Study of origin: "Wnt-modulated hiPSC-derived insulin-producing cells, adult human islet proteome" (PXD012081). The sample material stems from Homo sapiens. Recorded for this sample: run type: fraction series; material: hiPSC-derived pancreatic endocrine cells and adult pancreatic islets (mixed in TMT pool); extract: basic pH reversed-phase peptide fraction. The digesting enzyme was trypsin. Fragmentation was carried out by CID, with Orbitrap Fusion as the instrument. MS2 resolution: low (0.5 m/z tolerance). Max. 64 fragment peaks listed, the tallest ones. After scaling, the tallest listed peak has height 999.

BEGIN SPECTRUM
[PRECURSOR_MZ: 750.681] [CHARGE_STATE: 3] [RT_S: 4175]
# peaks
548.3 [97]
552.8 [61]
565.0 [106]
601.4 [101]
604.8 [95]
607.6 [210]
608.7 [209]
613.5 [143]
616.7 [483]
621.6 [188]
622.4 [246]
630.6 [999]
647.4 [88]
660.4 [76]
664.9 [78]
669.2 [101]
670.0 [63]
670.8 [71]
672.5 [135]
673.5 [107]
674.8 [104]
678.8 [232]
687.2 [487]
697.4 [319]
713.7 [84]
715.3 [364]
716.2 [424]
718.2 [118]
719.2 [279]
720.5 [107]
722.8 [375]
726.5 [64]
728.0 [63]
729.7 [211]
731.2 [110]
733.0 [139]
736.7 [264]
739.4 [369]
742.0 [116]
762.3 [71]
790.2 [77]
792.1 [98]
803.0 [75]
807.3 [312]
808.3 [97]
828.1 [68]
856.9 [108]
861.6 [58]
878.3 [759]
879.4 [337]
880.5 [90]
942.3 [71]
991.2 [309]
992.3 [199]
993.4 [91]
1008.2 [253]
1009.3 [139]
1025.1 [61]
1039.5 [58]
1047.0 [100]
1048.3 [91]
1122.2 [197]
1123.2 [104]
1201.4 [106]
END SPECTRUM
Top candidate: [+229.1629]-MLC[+57.0215]QMDNHLAC[+57.0215]VNC[+57.0215]VR
Confidence: 0.99
Modified residues: a TMT 6/10/11-plex tag on the N-terminus, carbamidomethylation on C3, carbamidomethylation on C11 and carbamidomethylation on C14; Monoisotopic mass: 2249.0199 Da; Backbone bonds with an ion: 6 of 15; Neutral mass: 2249.021 Da; Order not fixed by the main ion series: M1-Q4, M5-D6, C11-R16
Fragment annotation:
565.0 → y9²⁺
630.6 → y15³⁺ or b8²⁺
687.2 → b9²⁺
722.8 → b10²⁺
762.3 → b4
790.2 → y6-NH3
807.3 → y6
808.3 → y6 13C
878.3 → y7
879.4 → y7 13C
991.2 → y8
992.3 → y8 13C
1008.2 → b6
1009.3 → b6 13C
1122.2 → b7
1123.2 → b7 13C